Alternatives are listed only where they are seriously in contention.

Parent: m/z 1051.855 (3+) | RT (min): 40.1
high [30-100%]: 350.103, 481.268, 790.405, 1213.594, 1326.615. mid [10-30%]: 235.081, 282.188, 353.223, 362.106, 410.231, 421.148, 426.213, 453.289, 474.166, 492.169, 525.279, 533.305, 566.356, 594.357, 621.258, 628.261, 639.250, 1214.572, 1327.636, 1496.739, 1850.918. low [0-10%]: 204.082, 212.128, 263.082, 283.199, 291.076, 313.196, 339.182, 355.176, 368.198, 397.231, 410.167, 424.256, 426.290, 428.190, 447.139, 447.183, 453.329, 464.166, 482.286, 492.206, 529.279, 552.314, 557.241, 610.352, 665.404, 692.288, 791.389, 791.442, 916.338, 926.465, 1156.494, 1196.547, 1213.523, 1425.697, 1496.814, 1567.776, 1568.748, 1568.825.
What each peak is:
m/z 1326.615: y12
m/z 1213.594: y24-H2O^2+
m/z 790.405: y7
m/z 350.103: b3
m/z 474.166: b5-H2O
m/z 353.223: internal APAI
m/z 1496.739: y14
m/z 421.148: b4
m/z 639.250: b6
m/z 621.258: b6-H2O
m/z 1327.636: y12 13C
m/z 533.305: y5
m/z 235.081: b2
m/z 492.169: b5
m/z 1850.918: y17
m/z 426.213: internal PWAA
m/z 525.279: internal PWAAV
m/z 1425.697: y13
m/z 424.256: internal PAIAA
m/z 355.176: internal PWA
m/z 1213.523: y11
m/z 692.288: b7-H2O
m/z 1156.494: y10
m/z 1567.776: y15
m/z 1196.547: y11-NH3
m/z 1568.748: b16-H2O
Top candidate: SM[Oxidation]DAAFAPAIAAGIPWAAVLGNHDQEGTLSR 90%
Molecular formula: C138H213N39O44S; Backbone bonds with an ion: 14 of 30; Source protein: Calcineurin-like phosphoesterase domain-containing protein (COLO4_23078, A0A1R3IIF4); Location: 117-147; Species: Corchorus olitorius; Observed mass: 3152.543 Da; Stretches of unproven order: S1-M2, A7-I14, P15-W16, N22-D24, Q25-E26, G27-R31

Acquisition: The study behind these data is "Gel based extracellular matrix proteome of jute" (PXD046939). The sample was sourced from Corchorus olitorius. The study builds a reference extracellular matrix (cell wall) proteome of jute seedlings, the stem-rot-susceptible cultivar O-4. The ECM fraction was purified by mechanical disruption and CaCl2 extraction, checked for purity against crude extract and supernatants on 1-D gels, and gel bands of the enriched fraction were identified by LC-MS/MS in three biological replicates. Conditions of this sample: strain: O-4; material: seedling. Proteins were digested with trypsin. What were the spectra measured on? TripleTOF 6600.